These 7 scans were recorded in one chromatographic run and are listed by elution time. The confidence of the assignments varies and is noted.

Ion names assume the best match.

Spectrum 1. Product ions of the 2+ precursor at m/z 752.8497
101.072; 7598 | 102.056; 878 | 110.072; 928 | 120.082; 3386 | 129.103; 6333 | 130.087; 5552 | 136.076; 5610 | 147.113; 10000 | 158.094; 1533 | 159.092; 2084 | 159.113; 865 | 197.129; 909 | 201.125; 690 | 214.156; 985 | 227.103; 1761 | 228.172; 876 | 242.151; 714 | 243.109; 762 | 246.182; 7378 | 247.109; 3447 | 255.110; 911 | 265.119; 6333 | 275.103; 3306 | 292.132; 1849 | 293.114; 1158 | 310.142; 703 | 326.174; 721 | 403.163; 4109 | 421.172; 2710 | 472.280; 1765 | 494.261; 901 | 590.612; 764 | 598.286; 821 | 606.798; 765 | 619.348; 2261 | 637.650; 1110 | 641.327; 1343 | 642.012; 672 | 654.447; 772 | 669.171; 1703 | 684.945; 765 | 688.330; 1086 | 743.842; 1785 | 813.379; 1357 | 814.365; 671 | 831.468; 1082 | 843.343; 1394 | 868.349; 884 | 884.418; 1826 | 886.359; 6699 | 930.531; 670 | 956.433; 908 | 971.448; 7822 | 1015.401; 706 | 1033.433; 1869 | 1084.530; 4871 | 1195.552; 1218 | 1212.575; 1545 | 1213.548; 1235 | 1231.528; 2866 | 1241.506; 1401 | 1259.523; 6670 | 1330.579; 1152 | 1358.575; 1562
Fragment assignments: y(1) = 147.113, y(9) = 971.448, Imm-Q = 101.072, y(2) = 246.182, b(8) = 886.359, b(11) = 1259.523, y(1)-H2O = 129.103, a(2) = 265.119, Imm-Y = 136.076, y(1)-NH3 = 130.087, y(10) = 1084.530, b(3)-H2O = 403.163, Imm-F = 120.082, b(2)-H2O = 275.103, a(11) = 1231.528, b(3) = 421.172, y(5) = 619.348, b(9) = 1033.433, internal YQ = 292.132, y(8) = 884.418, precursor-H2O 2+ = 743.842, y(4) = 472.280, internal PE = 227.103, b(12) = 1358.575, y(11) = 1212.575, b(11)-H2O = 1241.506, y(7) = 813.379, y(11)-NH3 = 1195.552, b(2) = 293.114, y(12) 2+ = 688.330, internal QI-CO = 214.156, b(8)-H2O = 868.349, a(1) = 102.056, y(2)-H2O = 228.172, y(11)-NH3 2+ = 598.286, y(11) 2+ = 606.798, internal PEV = 326.174, internal QI = 242.151, b(9)-H2O = 1015.401, internal IS = 201.125
Suggested sequence: EYQISAGDFPEVK and a sodium ion in place of a proton (+21.982 Da), position not fixed by the fragments
ID confidence: probable

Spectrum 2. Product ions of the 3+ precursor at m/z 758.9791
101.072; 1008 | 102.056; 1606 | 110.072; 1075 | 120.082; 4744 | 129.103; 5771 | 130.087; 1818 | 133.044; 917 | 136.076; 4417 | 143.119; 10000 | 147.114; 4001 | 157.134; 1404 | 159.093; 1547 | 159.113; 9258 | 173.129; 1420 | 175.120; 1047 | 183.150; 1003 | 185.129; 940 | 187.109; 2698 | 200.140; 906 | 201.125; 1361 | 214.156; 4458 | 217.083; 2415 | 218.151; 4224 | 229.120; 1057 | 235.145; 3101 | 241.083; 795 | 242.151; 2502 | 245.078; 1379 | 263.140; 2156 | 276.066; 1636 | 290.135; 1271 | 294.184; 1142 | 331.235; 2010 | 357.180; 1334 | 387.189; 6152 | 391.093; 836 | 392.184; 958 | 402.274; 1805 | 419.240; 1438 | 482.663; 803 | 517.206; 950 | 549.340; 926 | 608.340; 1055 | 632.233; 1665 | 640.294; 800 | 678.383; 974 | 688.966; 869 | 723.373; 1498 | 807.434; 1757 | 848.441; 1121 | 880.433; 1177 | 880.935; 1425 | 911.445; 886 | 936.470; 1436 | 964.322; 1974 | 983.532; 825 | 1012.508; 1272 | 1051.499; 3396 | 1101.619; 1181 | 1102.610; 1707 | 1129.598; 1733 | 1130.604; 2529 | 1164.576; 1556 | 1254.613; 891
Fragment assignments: a(1) = 143.119, y(1)-H2O = 129.103, Imm-F = 120.082, a(2) = 214.156, y(2) = 218.151, y(1) = 147.114, y(9) = 1051.499, b(2) = 242.151, internal DE-CO = 217.083, y(3) = 331.235, b(8) = 964.322, y(1)-NH3 = 130.087, y(4) = 402.274, y(7) = 807.434, b(5) = 632.233, internal DC(cam) = 276.066, Imm-E = 102.056, y(10) = 1164.576, y(8) = 936.470, internal AL-CO = 157.134, internal DE = 245.078, y(2)-NH3 = 201.125, b(3) = 357.180, internal LD = 229.120, y(6) = 678.383, b(4) = 517.206, internal AL = 185.129, y(5) = 549.340, Imm-C(cam) = 133.044, y(2)-H2O = 200.140, internal DC(cam)D = 391.093
Suggested sequence: (cam)-LADC(cam)DC(cam)DGM(ox)LDEEEFALAK
ID confidence: favoured

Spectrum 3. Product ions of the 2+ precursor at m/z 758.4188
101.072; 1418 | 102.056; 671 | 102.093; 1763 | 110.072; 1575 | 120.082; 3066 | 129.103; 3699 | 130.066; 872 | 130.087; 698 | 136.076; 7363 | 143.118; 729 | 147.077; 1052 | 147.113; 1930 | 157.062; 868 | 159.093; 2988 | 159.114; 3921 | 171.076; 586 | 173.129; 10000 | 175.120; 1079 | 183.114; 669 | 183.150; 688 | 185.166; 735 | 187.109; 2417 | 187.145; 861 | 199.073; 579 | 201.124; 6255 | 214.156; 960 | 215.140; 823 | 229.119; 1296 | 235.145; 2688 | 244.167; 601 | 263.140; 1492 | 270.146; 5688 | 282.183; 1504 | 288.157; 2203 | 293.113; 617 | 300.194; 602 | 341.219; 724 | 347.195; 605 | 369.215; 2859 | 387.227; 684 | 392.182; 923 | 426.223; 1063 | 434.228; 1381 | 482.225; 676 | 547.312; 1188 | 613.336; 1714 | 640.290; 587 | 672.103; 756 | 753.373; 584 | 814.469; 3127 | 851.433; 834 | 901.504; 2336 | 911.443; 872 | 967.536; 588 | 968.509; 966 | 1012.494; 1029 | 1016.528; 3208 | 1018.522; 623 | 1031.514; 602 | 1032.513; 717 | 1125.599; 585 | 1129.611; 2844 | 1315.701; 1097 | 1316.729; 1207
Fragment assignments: a(2) = 173.129, b(2) = 201.124, b(3)-H2O = 270.146, internal SV-CO = 159.114, y(1)-H2O = 129.103, y(10) = 1016.528, y(8) = 814.469, b(4)-H2O = 369.215, y(11) = 1129.611, internal SV = 187.109, y(9) = 901.504, b(3) = 288.157, y(1) = 147.113, internal ISV-H2O = 282.183, y(4) = 434.228, internal ID = 229.119, y(5) = 547.312, y(13) = 1315.701, y(1)-NH3 = 130.087, b(4) = 387.227, b(2)-H2O = 183.114, y(3) = 347.195, internal ISV = 300.194
Suggested sequence: SISVIDSPGILSGE(me)K
ID confidence: probable

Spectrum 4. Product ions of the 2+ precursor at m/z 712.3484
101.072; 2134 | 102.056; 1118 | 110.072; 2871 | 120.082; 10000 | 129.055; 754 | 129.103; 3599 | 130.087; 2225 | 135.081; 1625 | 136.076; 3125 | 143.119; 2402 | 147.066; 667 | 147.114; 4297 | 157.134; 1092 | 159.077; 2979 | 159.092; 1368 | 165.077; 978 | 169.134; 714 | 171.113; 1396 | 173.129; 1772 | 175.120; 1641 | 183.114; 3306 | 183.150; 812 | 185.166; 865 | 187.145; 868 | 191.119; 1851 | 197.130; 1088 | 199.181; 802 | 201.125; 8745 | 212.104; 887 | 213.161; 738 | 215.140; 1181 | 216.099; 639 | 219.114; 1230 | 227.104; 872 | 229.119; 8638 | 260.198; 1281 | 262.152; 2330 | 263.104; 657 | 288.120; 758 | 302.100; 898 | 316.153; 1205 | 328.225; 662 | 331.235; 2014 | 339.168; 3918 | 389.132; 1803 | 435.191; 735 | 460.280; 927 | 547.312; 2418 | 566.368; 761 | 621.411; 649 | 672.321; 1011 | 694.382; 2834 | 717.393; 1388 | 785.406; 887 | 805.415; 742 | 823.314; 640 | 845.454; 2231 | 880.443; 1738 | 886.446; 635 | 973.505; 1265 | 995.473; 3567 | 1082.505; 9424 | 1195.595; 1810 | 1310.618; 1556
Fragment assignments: Imm-F = 120.082, y(9) = 1082.505, a(2) = 201.125, b(2) = 229.119, y(1) = 147.114, y(1)-H2O = 129.103, y(8) = 995.473, y(6) = 694.382, y(5) = 547.312, y(1)-NH3 = 130.087, y(3) = 331.235, y(10) = 1195.595, internal SDE(cam) = 389.132, y(7) = 880.443, y(11) = 1310.618, y(2) = 260.198, internal DIS = 316.153, Imm-E = 102.056, y(4) = 460.280, internal DE(cam) = 302.100, internal SEA = 288.120, internal FSEA = 435.191
Suggested sequence: LDISDE(cam)FSEAIK
ID confidence: favoured
Other possibilities: LDISD(cam)EFSEAIK - outside chance

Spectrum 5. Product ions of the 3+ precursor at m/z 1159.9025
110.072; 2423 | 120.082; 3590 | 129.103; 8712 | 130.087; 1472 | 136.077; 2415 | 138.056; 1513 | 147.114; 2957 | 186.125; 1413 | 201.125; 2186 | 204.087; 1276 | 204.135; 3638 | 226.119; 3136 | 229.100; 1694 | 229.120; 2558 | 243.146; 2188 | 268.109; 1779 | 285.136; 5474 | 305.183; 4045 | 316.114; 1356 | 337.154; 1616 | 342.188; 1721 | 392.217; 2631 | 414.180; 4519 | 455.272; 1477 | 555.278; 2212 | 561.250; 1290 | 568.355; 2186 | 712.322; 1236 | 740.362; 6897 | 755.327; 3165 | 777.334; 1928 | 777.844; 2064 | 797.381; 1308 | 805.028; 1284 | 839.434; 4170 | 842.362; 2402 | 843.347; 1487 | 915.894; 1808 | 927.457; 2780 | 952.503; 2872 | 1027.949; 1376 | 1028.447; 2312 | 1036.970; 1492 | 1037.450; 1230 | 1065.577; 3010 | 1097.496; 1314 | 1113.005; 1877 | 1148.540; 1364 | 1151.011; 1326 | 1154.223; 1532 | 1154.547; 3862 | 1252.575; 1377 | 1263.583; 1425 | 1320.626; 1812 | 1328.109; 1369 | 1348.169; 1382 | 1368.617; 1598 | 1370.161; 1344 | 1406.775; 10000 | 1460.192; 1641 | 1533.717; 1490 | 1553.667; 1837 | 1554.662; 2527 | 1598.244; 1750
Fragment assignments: y(13) = 1406.775, y(1)-H2O = 129.103, y(7) = 740.362, b(2) = 285.136, b(3) = 414.180, y(8) = 839.434, y(3) = 305.183, precursor-NH3 3+ isotope = 1154.547, y(2) = 204.135, Imm-F = 120.082, b(5) = 755.327, y(10) = 1065.577, y(1) = 147.114, y(9) = 952.503, y(4) = 392.217, b(13) isotope = 1554.662, Imm-H = 110.072, Imm-Y = 136.077, b(6) = 842.362, b(17)-NH3 2+ isotope = 1028.447, y(5) = 555.278, internal NK = 243.146, internal PMILL = 568.355, b(13) 2+ = 777.334, b(13) = 1553.667, internal PMI = 342.188, internal PM = 229.100, precursor-NH3 3+ = 1154.223, internal PMIL = 455.272, y(1)-NH3 = 130.087, b(21) 2+ = 1263.583, y(2)-H2O = 186.125, b(10) = 1252.575, b(17)-NH3 2+ = 1027.949, internal EDA = 316.114, b(4) = 561.250
Suggested sequence: FHEFH(cam)SPALEDADFENKPMILLVGQYSTGK
ID confidence: favoured

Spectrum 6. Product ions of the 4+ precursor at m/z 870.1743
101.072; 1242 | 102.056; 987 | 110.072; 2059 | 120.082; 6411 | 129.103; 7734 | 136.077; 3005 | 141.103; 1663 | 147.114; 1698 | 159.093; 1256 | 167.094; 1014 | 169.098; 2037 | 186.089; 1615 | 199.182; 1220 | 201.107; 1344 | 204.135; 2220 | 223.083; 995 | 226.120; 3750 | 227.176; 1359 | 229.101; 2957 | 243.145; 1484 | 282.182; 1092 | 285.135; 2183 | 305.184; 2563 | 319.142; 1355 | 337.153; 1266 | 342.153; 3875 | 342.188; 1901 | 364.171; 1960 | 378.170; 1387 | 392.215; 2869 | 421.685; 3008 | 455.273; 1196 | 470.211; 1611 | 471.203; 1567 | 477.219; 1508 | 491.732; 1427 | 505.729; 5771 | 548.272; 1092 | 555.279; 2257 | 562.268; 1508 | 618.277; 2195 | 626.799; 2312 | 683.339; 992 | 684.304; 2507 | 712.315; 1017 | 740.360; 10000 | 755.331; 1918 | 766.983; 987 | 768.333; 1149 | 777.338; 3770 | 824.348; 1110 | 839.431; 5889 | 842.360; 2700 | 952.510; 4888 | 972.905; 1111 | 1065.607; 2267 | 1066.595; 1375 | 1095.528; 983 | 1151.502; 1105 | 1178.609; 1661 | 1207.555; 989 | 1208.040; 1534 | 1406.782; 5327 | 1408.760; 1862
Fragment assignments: y(7) = 740.360, y(1)-H2O = 129.103, Imm-F = 120.082, y(8) = 839.431, b(8) 2+ = 505.729, y(13) = 1406.782, y(9) = 952.510, b(2) = 342.153, b(13) 2+ = 777.338, b(6) 2+ = 421.685, Imm-Y = 136.077, internal PM = 229.101, y(4) = 392.215, b(6) = 842.360, y(3) = 305.184, b(11) 2+ = 684.304, b(10) 2+ = 626.799, y(10) = 1065.607, y(5) = 555.279, y(2) = 204.135, b(4) = 618.277, internal FH = 285.135, Imm-H = 110.072, internal PA = 169.098, b(5) = 755.331, internal PMI = 342.188, y(1) = 147.114, internal PA-CO = 141.103, internal GQ = 186.089, b(7) 2+ = 470.211, b(3) = 471.203, b(9) 2+ = 562.268, internal NK = 243.145, b(5) 2+ = 378.170, internal IL = 227.176, internal PM-CO = 201.107, Imm-Q = 101.072, internal IL-CO = 199.182, internal PMIL = 455.273, b(13)-H2O 2+ = 768.333, b(6)-H2O = 824.348, internal PAL = 282.182, y(6) = 683.339, Imm-E = 102.056
Suggested sequence: (cam)-FHEFHSPALEDADFENKPMILLVGQYSTGK
ID confidence: uncertain
Other possibilities: FH(cam)EFHSPALEDADFENKPMILLVGQYSTGK - outside chance

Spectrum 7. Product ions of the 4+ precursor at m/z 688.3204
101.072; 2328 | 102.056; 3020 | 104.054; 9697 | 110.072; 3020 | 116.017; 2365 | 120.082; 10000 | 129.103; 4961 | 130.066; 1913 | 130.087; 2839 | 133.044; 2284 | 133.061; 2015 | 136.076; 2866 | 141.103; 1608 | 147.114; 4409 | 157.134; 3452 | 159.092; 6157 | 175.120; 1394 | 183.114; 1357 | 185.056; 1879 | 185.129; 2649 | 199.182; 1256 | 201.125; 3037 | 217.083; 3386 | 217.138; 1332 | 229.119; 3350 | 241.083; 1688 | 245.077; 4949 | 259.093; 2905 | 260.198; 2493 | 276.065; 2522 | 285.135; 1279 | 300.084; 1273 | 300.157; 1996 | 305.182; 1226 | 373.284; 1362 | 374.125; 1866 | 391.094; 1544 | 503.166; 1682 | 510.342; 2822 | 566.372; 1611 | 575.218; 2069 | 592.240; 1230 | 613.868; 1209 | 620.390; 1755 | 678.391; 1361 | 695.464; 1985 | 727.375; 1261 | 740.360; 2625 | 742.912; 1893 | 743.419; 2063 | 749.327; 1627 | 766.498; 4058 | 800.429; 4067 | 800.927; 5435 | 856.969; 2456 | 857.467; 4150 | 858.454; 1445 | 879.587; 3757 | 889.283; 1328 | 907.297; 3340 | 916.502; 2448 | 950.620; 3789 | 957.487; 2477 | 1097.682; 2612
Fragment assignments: Imm-F = 120.082, Imm-M = 104.054, y(13) 2+ isotope = 800.927, y(1)-H2O = 129.103, internal DE = 245.077, y(1) = 147.114, y(14) 2+ isotope = 857.467, y(13) 2+ = 800.429, y(6) = 766.498, y(8) = 950.620, y(7) = 879.587, a(2) = 157.134, internal DE-CO = 217.083, internal LD = 229.119, b(8) = 907.297, internal LD-CO = 201.125, Imm-E = 102.056, Imm-H = 110.072, internal EE = 259.093, y(1)-NH3 = 130.087, y(4) = 510.342, b(2) = 185.129, y(9) = 1097.682, internal DC(cam) = 276.065, y(2) = 260.198, y(14) 2+ = 856.969, Imm-C(cam) = 133.044, b(5) = 575.218, y(12) 2+ isotope = 743.419, b(3) = 300.157, y(5) = 695.464, y(12) 2+ = 742.912, internal EE-H2O = 241.083, internal DEEE = 503.166, internal DC(cam)D = 391.094, y(3) = 373.284, y(11) 2+ = 678.391, b(8)-H2O = 889.283, y(10) 2+ = 613.868
Suggested sequence: LADC(cam)DC(cam)DGMLDEEEFALAK(cam)HLIK
ID confidence: favoured

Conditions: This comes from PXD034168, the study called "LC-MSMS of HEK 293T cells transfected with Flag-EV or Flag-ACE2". The biological source of the sample is Homo sapiens. Affinity purification–mass spectrometry to identify proteins interacting with the SARS-CoV-2 entry receptor ACE2. HEK293T cells were transfected with Flag-tagged ACE2 or Flag empty vector, lysates were immunoprecipitated with anti-FLAG beads, and the whole gel lane was analysed in two replicates per condition. Anti-FLAG M2 immunoprecipitation from transfected HEK293T lysates, SDS-PAGE, whole-lane excision, in-gel trypsin digestion; Easy-nLC 1000 nanoLC coupled to Q Exactive, searched with Proteome Discoverer 1.4. Recorded for this sample: strain: HEK293T; material: cell lysate; genotype: Flag empty vector; treatment: bait: none (Flag empty vector control); extract: anti-FLAG M2 immunoprecipitation, whole gel lane. Proteins were cut into peptides with trypsin. Acquired on Q Exactive HF with HCD.